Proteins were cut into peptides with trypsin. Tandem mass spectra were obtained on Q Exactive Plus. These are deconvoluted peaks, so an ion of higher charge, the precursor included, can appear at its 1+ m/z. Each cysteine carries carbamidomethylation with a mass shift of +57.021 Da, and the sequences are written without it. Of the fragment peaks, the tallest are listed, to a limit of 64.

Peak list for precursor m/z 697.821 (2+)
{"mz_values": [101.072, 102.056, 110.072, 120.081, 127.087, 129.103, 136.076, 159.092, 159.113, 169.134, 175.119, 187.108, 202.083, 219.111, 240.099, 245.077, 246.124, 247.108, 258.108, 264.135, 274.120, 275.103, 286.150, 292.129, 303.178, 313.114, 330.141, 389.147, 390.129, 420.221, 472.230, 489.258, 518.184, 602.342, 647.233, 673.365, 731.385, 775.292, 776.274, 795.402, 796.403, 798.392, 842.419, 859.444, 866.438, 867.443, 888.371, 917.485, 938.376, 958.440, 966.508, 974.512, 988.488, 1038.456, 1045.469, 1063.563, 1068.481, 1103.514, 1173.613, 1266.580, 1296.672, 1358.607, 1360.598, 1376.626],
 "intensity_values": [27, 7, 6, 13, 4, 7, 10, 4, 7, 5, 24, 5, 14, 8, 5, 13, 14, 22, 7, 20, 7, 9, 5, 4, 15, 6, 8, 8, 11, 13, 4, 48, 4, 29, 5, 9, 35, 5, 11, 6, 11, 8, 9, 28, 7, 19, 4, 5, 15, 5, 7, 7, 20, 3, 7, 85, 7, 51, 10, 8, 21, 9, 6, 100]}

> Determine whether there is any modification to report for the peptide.
Negative.

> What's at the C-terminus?
R, that is, arginine.

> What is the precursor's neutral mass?
Take the m/z, subtract 1.00728, multiply what remains by 2, and you get 1393.627 Da.

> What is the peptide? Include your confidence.
  QYDEQEIWQR, 0.99

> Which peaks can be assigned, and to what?
1103.514: y8
489.258: y3
731.385: y5
602.342: y4
859.444: y6
101.072: a1
175.119: y1
264.135: a2
988.488: y7
303.178: y2
245.077: internal-DE
390.129: b3-NH3
776.274: b6-NH3
136.076: imm. Y
275.103: b2-NH3
842.419: y6-NH3
1266.580: y9
389.147: b3-H2O
102.056: imm. E
258.108: internal-EQ
274.120: b2-H2O
240.099: internal-EQ-H2O
286.150: y2-NH3
775.292: b6-H2O
647.233: b5-NH3
472.230: y3-NH3
518.184: b4-H2O
292.129: b2
888.371: b7-H2O
159.092: imm. W